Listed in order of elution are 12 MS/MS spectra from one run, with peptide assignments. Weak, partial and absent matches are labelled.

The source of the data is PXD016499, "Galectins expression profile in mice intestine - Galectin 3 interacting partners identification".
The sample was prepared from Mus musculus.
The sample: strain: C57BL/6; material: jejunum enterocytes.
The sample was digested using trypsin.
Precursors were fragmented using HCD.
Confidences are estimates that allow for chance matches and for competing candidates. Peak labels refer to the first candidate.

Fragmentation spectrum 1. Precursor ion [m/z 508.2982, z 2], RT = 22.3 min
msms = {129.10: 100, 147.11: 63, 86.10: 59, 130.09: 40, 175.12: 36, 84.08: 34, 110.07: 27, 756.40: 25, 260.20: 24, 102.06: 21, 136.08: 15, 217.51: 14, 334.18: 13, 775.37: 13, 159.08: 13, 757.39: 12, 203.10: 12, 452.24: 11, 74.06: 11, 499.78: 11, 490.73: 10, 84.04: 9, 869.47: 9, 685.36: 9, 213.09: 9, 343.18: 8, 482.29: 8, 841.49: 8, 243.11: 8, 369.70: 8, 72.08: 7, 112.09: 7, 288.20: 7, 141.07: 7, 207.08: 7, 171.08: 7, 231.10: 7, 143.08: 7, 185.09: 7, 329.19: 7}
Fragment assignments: {"y1+ +K": 147.11, "y2+ +I": 260.20, "b6+": 685.36, "b6++": 343.18, "b7+ +A": 756.40, "b8+ +I": 869.47, "y1-H2O+": 129.10, "y1-NH3+": 130.09, "y8-H2O+": 841.49, "b6-H2O++": 334.18, "b7-H2O++": 369.70, "p-NH3++": 499.78, "T immonium": 74.06, "E-H2O immonium": 84.04, "K-NH3 immonium": 84.08, "L/I immonium": 86.10, "E immonium": 102.06, "R-NH3 immonium": 112.09}
Sequence: RALENTAIK [fairly confident]
Elemental formula: C43H78N14O14 | Explained intensity: 65% | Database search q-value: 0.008 | Measured neutral mass: 1014.582 Da | Residues whose order the peaks leave open: R1-T6

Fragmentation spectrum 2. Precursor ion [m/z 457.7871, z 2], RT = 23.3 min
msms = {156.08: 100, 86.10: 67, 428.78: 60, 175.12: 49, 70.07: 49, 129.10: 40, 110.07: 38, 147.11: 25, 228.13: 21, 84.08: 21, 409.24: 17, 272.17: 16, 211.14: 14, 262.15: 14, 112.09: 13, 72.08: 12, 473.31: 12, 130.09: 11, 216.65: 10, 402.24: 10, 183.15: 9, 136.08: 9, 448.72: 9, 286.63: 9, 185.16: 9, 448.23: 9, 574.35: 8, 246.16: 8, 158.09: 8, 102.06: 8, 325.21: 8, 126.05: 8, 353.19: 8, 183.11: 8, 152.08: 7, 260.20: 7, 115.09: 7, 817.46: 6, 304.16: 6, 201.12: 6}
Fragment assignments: {"y1+ +K": 147.11, "y4+ +PTK": 473.31, "y5+ +T": 574.35, "b2+ +LN": 228.13, "y1-H2O+": 129.10, "y1-NH3+": 130.09, "P immonium": 70.07, "K-NH3 immonium": 84.08, "L/I immonium": 86.10}
Sequence: LNITPTKK [confident]
Elemental formula: C41H75N11O12 | Explained intensity: 34% | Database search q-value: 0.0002 | Measured neutral mass: 913.560 Da | Residues whose order the peaks leave open: L1-N2, P5-K7

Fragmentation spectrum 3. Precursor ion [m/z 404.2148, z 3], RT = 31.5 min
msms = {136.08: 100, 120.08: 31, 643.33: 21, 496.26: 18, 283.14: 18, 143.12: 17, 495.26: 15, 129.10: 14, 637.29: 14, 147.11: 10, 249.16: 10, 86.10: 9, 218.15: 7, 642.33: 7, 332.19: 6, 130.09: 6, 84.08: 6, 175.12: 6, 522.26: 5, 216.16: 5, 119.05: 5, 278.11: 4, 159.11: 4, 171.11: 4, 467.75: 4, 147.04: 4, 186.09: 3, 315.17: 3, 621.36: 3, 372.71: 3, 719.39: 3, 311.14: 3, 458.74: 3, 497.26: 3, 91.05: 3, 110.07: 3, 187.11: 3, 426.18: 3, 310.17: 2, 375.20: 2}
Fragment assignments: {"y1+ +K": 147.11, "y6+": 719.39, "y9++ +GGT": 467.75, "y1-H2O+": 129.10, "y1-NH3+": 130.09, "y9-H2O++": 458.74, "a2+": 249.16, "K-NH3 immonium": 84.08, "L/I immonium": 86.10, "Y immonium": 136.08}
Sequence: YLGGTDDLTKK [fairly confident]
Elemental formula: C53H87N13O19 | Explained intensity: 42% | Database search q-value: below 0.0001 | Measured neutral mass: 1209.623 Da | Residues whose order the peaks leave open: Y1-L2, G3-T5, D6-K10

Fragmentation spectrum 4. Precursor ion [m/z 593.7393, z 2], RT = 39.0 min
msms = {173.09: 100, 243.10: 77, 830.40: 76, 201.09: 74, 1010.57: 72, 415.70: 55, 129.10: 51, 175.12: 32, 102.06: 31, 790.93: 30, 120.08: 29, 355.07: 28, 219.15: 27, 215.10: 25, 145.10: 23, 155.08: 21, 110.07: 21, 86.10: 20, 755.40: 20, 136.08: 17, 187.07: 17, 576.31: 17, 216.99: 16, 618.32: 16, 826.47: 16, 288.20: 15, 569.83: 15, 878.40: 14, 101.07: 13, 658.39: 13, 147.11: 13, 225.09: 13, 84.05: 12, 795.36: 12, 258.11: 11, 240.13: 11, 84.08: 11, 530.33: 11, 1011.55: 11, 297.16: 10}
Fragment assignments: nothing assigned
Sequence: unidentified
Measured neutral mass: 1185.464 Da

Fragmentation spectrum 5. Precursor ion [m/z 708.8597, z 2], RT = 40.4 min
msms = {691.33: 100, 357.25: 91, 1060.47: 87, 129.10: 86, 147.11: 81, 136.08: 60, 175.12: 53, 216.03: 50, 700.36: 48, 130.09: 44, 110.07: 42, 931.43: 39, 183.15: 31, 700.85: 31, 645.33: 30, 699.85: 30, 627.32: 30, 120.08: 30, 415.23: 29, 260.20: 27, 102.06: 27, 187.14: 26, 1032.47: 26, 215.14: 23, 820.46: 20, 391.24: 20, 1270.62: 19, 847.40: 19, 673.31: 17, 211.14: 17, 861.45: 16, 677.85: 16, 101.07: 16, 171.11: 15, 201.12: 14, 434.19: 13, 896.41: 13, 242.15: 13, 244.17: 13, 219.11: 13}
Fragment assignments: {"y1+ +K": 147.11, "y2+ +L": 260.20, "y3+ +P": 357.25, "b9+": 931.43, "b10+ +E": 1060.47, "b12+ +PL": 1270.62, "y1-H2O+": 129.10, "y1-NH3+": 130.09, "a10+": 1032.47, "p-H2O++": 699.85, "p-NH3++": 700.36, "E immonium": 102.06}
Sequence: RGAGEMLSEEPLK [fairly confident]
Elemental formula: C59H101N17O21S | Explained intensity: 44% | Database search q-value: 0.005 | Measured neutral mass: 1415.705 Da | Residues whose order the peaks leave open: R1-E9

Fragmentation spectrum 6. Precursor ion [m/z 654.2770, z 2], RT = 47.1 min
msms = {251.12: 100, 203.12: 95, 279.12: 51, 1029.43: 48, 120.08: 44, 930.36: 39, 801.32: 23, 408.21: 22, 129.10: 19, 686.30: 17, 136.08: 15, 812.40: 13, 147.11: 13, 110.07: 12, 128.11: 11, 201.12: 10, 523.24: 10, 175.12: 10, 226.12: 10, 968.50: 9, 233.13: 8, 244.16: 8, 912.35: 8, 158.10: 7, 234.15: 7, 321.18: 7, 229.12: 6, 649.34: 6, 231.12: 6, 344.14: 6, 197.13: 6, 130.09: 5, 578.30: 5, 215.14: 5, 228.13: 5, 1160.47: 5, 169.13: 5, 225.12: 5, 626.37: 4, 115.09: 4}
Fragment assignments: {"y1+ +K": 147.11, "y2+ +S": 234.15, "y3+ +S": 321.18, "y4+ +S": 408.21, "y5+ +D": 523.24, "y6+ +Y": 686.30, "y7+ +D": 801.32, "y8+ +E": 930.36, "y9+ +V": 1029.43, "y10+ +M": 1160.47, "b2+ +FM": 279.12, "y1-H2O+": 129.10, "y1-NH3+": 130.09, "y8-H2O+": 912.35, "a2+": 251.12, "int VE-CO": 201.12, "int VE": 229.12, "int MV": 231.12, "int VED": 344.14, "F immonium": 120.08, "Y immonium": 136.08}
Sequence: FMVEDYDSSSK [confident]
Elemental formula: C56H82N12O22S | Explained intensity: 67% | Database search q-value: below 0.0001 | Measured neutral mass: 1306.539 Da | Residues whose order the peaks leave open: none

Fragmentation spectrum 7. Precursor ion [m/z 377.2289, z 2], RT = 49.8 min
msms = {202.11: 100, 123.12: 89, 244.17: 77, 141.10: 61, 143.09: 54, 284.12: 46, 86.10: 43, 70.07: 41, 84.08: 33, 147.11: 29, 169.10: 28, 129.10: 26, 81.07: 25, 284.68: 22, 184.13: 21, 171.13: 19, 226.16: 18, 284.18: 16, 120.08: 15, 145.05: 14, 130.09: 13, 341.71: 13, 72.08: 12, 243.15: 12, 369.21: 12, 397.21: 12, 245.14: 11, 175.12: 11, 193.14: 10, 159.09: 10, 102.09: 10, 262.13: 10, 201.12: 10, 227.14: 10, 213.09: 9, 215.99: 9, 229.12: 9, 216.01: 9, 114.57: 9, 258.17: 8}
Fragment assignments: {"y1+ +K": 147.11, "y2+ +P": 244.17, "b3+ +(pyro)-QAT": 284.12, "b4+ +I": 397.21, "y1-H2O+": 129.10, "y1-NH3+": 130.09, "y2-H2O+": 226.16, "y2-NH3+": 227.14, "a4+": 369.21, "P immonium": 70.07, "K-NH3 immonium": 84.08, "L/I immonium": 86.10}
Sequence: (pyro)-QATILPK [tentative]
Measured neutral mass: 752.443 Da

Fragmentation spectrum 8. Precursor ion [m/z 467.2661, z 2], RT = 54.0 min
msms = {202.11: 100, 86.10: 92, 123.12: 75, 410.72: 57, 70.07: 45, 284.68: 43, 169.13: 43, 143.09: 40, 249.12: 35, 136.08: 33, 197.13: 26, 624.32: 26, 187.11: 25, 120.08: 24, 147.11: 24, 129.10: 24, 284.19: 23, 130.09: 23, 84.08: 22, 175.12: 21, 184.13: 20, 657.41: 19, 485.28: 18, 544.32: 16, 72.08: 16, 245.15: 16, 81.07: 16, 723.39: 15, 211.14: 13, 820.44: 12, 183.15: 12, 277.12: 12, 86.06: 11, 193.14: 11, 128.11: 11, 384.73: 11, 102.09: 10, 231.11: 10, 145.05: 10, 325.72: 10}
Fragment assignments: {"y1+ +K": 147.11, "y5+": 624.32, "y6+ +V": 723.39, "y7+ +P": 820.44, "y7++": 410.72, "b2+ +IP": 211.14, "y1-H2O+": 129.10, "y1-NH3+": 130.09, "a2+": 183.15, "P immonium": 70.07, "V immonium": 72.08, "K-NH3 immonium": 84.08, "L/I immonium": 86.10, "F immonium": 120.08}
Sequence: IPVFQAMK [confident]
Elemental formula: C44H72N10O10S | Explained intensity: 38% | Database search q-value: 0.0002 | Measured neutral mass: 932.518 Da | Residues whose order the peaks leave open: F4-M7

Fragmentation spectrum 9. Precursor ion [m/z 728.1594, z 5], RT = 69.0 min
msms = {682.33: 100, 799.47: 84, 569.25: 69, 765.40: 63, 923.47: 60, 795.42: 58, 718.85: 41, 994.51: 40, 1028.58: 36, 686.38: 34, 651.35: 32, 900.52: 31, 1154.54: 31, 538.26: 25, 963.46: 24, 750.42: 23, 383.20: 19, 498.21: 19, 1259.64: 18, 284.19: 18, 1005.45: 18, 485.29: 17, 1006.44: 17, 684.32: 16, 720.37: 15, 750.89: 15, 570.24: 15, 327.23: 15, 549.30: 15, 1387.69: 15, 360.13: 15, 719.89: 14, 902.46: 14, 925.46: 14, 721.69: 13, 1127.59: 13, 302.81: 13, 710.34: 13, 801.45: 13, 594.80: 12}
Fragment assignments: {"y6+": 765.40, "y6++": 383.20, "b5+": 538.26, "b6+ +I": 651.35, "b7+ +V": 750.42, "y15-H2O++": 925.46}
Sequence: GHTEIIVPQLTESYNSHRDPPEEEIPFC(cam)TLK [tentative]
Measured neutral mass: 3635.761 Da

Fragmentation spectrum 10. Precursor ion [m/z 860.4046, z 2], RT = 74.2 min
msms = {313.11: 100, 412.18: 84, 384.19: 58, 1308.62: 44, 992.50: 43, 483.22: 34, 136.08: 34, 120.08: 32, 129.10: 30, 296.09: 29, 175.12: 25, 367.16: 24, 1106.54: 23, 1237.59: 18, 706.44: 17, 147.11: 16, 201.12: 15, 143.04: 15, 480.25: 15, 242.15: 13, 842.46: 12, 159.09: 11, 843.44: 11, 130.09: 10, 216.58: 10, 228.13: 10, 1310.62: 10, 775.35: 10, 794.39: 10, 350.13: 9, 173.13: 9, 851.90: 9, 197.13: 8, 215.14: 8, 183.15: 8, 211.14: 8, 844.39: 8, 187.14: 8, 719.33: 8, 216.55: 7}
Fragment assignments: nothing assigned
Sequence: no reliable match
Measured neutral mass: 1718.795 Da

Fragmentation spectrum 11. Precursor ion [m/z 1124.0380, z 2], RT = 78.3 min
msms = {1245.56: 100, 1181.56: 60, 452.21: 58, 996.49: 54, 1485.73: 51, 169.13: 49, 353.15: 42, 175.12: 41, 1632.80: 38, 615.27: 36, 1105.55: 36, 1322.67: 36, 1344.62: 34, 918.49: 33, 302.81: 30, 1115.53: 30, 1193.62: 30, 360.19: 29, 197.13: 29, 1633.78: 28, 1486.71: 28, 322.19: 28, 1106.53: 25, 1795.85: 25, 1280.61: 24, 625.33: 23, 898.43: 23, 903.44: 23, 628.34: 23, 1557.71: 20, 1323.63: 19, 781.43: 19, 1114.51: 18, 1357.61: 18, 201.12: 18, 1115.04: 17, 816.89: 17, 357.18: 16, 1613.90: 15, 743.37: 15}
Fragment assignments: {"y1+ +R": 175.12, "y2+ +F": 322.19, "y11+": 1245.56, "y12+ +V": 1344.62, "b4+": 357.18, "y11-CH4SO+": 1181.56, "p-H2O++": 1115.04, "p-NH3++": 1115.53}
Sequence: LEGGVAYNVVPATM(ox)SASFDFR [fairly confident]
Elemental formula: C100H151N25O32S | Explained intensity: 26% | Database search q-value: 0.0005 | Measured neutral mass: 2246.061 Da | Residues whose order the peaks leave open: L1-G4, V5-V9, P11-D19

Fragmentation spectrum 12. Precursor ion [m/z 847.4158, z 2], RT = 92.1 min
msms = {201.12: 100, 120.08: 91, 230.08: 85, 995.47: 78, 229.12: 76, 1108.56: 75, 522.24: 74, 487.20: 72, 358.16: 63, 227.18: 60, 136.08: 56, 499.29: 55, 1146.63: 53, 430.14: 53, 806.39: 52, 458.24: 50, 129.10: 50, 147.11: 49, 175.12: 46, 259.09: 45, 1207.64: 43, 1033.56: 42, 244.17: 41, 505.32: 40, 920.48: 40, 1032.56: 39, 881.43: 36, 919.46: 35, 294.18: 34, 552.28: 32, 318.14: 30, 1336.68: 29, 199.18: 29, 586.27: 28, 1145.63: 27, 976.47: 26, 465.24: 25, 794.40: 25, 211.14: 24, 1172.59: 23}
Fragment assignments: {"y1+ +K": 147.11, "y2+ +F": 294.18, "y4+ +GN": 465.24, "y5+ +S": 552.28, "y7+ +EL": 794.40, "y8+ +S": 881.43, "y9+ +N": 995.47, "y10+ +L": 1108.56, "y11+ +V": 1207.64, "y12+ +E": 1336.68, "b2+ +DL": 229.12, "b3+ +E": 358.16, "b4+ +E": 487.20, "b5+ +V": 586.27, "y1-H2O+": 129.10, "a2+": 201.12, "int EE": 259.09, "F immonium": 120.08}
Sequence: DLEEVLNSELSGNFK [confident]
Elemental formula: C73H116N18O28 | Explained intensity: 49% | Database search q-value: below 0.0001 | Measured neutral mass: 1692.817 Da | Residues whose order the peaks leave open: D1-L2, E9-L10, G12-N13